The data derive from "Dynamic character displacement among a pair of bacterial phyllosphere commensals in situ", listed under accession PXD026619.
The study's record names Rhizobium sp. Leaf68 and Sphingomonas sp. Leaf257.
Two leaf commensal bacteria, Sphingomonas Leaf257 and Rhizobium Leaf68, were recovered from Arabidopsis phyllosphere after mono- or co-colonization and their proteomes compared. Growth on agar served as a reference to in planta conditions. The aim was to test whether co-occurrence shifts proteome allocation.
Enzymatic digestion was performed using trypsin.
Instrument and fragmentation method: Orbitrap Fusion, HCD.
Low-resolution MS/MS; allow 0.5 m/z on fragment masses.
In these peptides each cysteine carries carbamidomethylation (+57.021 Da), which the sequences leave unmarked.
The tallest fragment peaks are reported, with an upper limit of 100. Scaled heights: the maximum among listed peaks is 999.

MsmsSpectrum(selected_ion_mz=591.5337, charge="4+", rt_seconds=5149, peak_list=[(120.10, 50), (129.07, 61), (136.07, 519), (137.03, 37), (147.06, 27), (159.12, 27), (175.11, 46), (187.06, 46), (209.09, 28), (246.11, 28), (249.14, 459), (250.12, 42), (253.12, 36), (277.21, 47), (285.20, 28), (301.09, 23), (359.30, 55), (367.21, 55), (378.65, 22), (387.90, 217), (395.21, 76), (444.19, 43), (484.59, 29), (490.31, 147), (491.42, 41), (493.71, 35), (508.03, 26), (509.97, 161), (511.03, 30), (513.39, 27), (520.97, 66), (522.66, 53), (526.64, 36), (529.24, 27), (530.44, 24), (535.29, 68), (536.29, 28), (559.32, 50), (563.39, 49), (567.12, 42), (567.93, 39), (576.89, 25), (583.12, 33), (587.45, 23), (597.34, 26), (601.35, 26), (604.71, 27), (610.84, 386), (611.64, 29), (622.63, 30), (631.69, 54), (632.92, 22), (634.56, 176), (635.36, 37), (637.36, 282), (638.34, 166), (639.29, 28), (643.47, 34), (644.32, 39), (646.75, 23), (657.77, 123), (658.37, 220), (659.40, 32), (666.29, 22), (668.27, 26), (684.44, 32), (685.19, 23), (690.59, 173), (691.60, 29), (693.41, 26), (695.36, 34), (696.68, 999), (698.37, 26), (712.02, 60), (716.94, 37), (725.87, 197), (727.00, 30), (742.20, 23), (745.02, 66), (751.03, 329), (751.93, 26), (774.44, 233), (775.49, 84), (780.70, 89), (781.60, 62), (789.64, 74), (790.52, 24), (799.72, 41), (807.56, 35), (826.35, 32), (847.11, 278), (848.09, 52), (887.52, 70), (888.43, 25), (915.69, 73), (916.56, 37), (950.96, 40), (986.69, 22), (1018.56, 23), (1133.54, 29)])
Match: LYN(deam)AAHDQGMKDMLHFMIAR
Confidence: likely
Could also be: LYNAAHDQ(deam)GMKDMLHFMIAR, unlikely
Measured neutral mass: 2362.106 Da
Matched peaks (first sequence):
F immonium	120.10
Y immonium	136.07
y1	175.11
y2	246.11
a2	249.14
b2	277.21
y3	359.30
y6++	387.90
y4	490.31
y4 iso1	491.42
y8++	509.97
y15+++	610.84
y16+++	634.56
y5	637.36
y17+++	658.37
y18-H2O+++	690.59
y18+++ or y11++	696.68
y19+++	751.03
y6	774.44
y6 iso1	775.49
y13-H2O++	780.70
y14++	847.11
y7	887.52
y7 iso1	888.43
y8	1018.56
y9	1133.54